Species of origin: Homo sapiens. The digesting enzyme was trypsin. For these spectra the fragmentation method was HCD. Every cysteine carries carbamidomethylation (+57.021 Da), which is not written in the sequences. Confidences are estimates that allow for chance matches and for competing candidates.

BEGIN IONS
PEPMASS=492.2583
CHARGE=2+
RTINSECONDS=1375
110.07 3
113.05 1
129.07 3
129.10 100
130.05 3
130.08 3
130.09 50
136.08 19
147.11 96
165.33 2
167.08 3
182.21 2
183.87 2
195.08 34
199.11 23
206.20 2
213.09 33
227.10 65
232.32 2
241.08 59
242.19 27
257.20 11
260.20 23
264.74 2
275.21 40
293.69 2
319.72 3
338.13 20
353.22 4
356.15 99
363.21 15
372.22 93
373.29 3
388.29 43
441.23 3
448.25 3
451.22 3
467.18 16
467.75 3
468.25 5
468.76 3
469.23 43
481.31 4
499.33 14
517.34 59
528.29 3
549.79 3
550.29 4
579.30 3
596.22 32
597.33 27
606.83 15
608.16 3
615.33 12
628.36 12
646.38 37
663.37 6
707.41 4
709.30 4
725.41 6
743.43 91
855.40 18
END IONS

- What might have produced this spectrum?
  * [Gln->pyro-Glu]-QEPEELKK (prob. 0.99)

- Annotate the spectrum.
  129.10 y1-H2O; 130.09 y1-NH3; 147.11 y1; 199.11 int. EP-CO; 213.09 a2; 227.10 int. EP; 241.08 b2; 242.19 int. LK; 257.20 y2-H2O; 275.21 y2; 338.13 b3; 356.15 int. EPE; 363.21 y6-H2O++; 372.22 y6++; 388.29 y3; 467.18 b4; 469.23 int. PEEL; 499.33 y4-H2O; 517.34 y4; 596.22 b5; 597.33 int. PEELK; 628.36 y5-H2O; 646.38 y5; 709.30 b6; 725.41 y6-H2O; 743.43 y6

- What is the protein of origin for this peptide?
  Outer dynein arm-docking complex subunit 4 (ODAD4, Q96NG3), residues 630 to 637.